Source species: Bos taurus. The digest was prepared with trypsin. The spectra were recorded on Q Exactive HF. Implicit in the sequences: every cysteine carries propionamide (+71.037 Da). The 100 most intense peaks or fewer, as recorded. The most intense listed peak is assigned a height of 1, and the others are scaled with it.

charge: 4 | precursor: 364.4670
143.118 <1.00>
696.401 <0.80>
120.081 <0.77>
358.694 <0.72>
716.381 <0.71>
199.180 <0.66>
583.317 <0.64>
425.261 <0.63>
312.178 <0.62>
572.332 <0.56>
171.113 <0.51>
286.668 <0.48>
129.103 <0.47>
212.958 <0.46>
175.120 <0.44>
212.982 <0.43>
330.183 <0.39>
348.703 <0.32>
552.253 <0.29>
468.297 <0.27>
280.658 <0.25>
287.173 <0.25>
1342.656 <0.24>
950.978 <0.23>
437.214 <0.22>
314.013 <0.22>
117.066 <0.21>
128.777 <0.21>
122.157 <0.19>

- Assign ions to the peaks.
  175.120 → y1 +R
312.178 → y2 +H
425.261 → y3 +I
572.332 → y4 +F
286.668 → y4(2+)
330.183 → y5(2+) +S
716.381 → y6 +G
358.694 → y6(2+)
143.118 → internal-LG-CO
171.113 → internal-LG
120.081 → imm F
287.173 → y4(2+)+i

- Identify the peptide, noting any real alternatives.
  #1 LKDLGVLGSFIHR 99%

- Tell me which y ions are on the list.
  y1, y2, y3, y4, y5 and y6.

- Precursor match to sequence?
  The deviation from the calculated m/z of 364.4674 is -1.1 ppm.